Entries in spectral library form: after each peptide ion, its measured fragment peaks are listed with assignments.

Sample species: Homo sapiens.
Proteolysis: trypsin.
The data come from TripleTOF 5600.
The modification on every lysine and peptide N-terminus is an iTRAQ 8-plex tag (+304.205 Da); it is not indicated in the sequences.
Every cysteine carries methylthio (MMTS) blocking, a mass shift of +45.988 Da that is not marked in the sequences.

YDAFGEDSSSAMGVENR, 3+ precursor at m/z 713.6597
129.063 [109]
136.077 [109] imm. Y
139.087 [93]
141.098 [140]
145.105 [264]
147.109 [141]
157.060 [109]
157.097 [94] int GV
159.078 [124] int SA
174.065 [155]
175.074 [109]
175.122 [291] y1
187.071 [280] int DA
201.183 [380]
203.066 [171] int DS
203.187 [140]
205.194 [140]
219.191 [218]
227.064 [106]
228.095 [78]
255.108 [78]
260.102 [78]
272.092 [78]
272.134 [269] y2-NH3
289.163 [343] y2
302.107 [234]
305.213 [194] tag ion
306.160 [124]
323.134 [78]
334.130 [93]
353.167 [93] y6^2
366.143 [109]
400.196 [109] y3-H2O
418.207 [234] y3
440.284 [109] a1
449.165 [78] int FGED
451.321 [295]
468.276 [359] b1
494.237 [78]
517.270 [218] y4
547.328 [93]
550.388 [93]
557.277 [78] y5-NH3
574.294 [935] y5
582.311 [94]
583.302 [837] b2
607.330 [109]
653.334 [93]
654.339 [999] b3
661.378 [124]
705.332 [675] y6
773.412 [233] a4
776.376 [281] y7
777.355 [124]
801.416 [839] b4
858.424 [411] b5
863.403 [373] y8
887.482 [155]
950.405 [125]
950.469 [177]
951.438 [78]
987.467 [239] b6
1037.487 [142] y10
1102.493 [197] b7
Confidence: almost certain, 99%

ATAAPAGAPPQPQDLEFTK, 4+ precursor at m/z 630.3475
102.056 [163]
129.065 [187]
131.072 [233]
136.079 [395]
141.102 [286]
143.105 [210]
145.101 [173]
147.108 [163]
157.100 [164]
158.083 [186]
159.103 [140]
169.098 [233]
175.119 [211]
176.111 [118]
187.096 [140]
201.124 [163]
201.186 [530]
219.190 [326]
221.200 [256]
226.123 [512]
227.121 [163]
231.112 [118]
305.207 [163] tag ion
306.221 [135]
310.177 [116]
323.181 [437]
337.150 [116]
341.148 [233]
342.143 [156]
376.245 [350] b1
377.257 [116]
405.213 [256]
418.279 [186]
419.257 [187]
434.271 [148]
440.270 [186]
451.316 [495] y1
459.280 [233] b2-H2O
474.331 [163]
477.292 [209] b2
478.306 [140]
504.339 [116]
524.245 [116]
530.325 [140] b3-H2O
532.333 [468]
548.332 [488] b3
552.359 [234] y2
553.374 [142]
619.368 [999] b4
620.317 [163]
621.363 [163]
666.341 [140]
699.425 [116] y3
700.429 [141]
768.352 [256]
795.408 [140]
825.343 [245]
828.465 [100] y4
839.385 [211]
844.494 [93]
846.493 [163]
916.518 [204]
988.391 [141]
989.426 [140]
Confidence: almost certain, 99%

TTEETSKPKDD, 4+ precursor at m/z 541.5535
102.056 [243] imm. E
130.051 [65]
139.088 [118]
141.098 [296]
143.104 [434]
145.105 [443]
147.109 [252]
149.117 [81]
153.109 [331]
159.105 [56]
161.111 [93]
163.108 [83]
167.082 [54]
170.100 [80]
171.077 [64]
185.092 [92]
188.111 [54]
195.077 [93]
201.105 [146]
201.183 [807]
203.103 [62]
203.184 [200]
205.190 [134]
213.087 [127]
219.194 [441]
221.195 [103]
223.204 [63]
231.099 [128]
236.147 [82]
241.083 [118]
249.073 [123] y2
259.094 [81]
284.179 [175]
305.212 [470] tag ion
312.176 [96]
323.200 [70]
342.131 [54]
362.233 [131]
388.247 [588]
388.291 [108]
406.260 [337] b1
445.270 [98]
461.301 [345]
463.276 [94]
471.287 [146]
489.297 [462] b2-H2O
502.327 [293]
507.307 [239] b2
530.358 [73]
548.336 [58]
603.378 [92]
608.350 [60] a3
618.335 [125] b3-H2O
636.346 [695] b3
645.385 [164] int PKD
681.373 [122] y3
760.408 [71] y4-H2O
765.392 [355] b4
778.421 [999]
778.428 [210] y4
848.425 [77] b5-H2O
952.485 [68]
1297.766 [62] y6
1385.768 [65] b7
Confidence: almost certain, 99%

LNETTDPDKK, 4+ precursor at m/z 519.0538
139.086 [190]
141.095 [351]
143.102 [364]
145.104 [351]
147.064 [265]
147.109 [312]
149.116 [167]
157.096 [81]
159.105 [110]
161.113 [66]
163.109 [163]
165.114 [66]
166.098 [58]
175.117 [95]
185.091 [255]
188.146 [58]
199.073 [80]
201.183 [867]
203.183 [471]
205.192 [344]
213.082 [66]
219.192 [386]
221.084 [80]
221.195 [294]
223.203 [211]
226.085 [95]
244.094 [58]
281.053 [999]
282.103 [66]
300.118 [97]
304.223 [184]
305.210 [194] tag ion
305.212 [402]
323.226 [96]
326.967 [234]
341.022 [129]
376.250 [146]
388.286 [61]
390.303 [124] a1
415.039 [110]
418.294 [846] b1
420.240 [66]
423.238 [87]
451.311 [482] y1
461.298 [66]
475.314 [131]
531.333 [80]
532.337 [861] b2
579.411 [181]
626.425 [58]
633.387 [67] a3
645.373 [58]
656.393 [95] y6^2
661.381 [462] b3
662.404 [66]
744.409 [88] b4-H2O
762.438 [117] b4
791.494 [164]
877.533 [66]
883.614 [190] y2
998.632 [102] y3
1095.685 [64]
1095.698 [943] y4
1210.716 [90] y5
Confidence: almost certain, 99%